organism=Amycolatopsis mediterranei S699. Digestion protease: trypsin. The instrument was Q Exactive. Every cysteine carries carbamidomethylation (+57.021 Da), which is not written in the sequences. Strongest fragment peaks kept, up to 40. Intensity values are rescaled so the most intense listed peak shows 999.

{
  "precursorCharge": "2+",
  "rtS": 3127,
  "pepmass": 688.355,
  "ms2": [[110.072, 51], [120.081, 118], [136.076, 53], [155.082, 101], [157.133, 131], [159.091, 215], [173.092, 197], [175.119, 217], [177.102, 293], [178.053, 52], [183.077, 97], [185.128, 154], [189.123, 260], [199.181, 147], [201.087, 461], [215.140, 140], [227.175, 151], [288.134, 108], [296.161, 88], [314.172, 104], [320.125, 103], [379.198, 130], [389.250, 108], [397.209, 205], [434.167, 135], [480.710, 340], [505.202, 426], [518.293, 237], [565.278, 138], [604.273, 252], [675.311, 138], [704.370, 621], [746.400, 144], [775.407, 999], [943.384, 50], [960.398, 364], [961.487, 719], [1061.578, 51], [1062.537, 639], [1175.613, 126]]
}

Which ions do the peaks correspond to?
y1 at 175.119, y3 at 389.250, y4 at 518.293, y5 at 704.370, y6 at 775.407, y7 at 961.487, y8 at 1062.537, y9 at 1175.613, b2 at 201.087, b3 at 314.172, y6-H2O++ at 379.198, b2-H2O at 183.077, b3-H2O at 296.161, b4-H2O at 397.209, a2 at 173.092, internal AL-CO at 157.133, internal AL at 185.128, internal LT at 215.140, internal TW at 288.134, immonium W at 159.091

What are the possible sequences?
EALTWAWEITR
Match confidence: near certain, 99%
Not ruled out: none

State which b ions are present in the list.
b2 and b3.

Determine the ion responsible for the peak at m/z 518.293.
m/z 518.293, ion y4, the last 4 residues (EITR), charge 1+.

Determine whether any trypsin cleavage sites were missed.
No missed sites.

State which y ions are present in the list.
y1, y3, y4, y5, y6, y7, y8 and y9.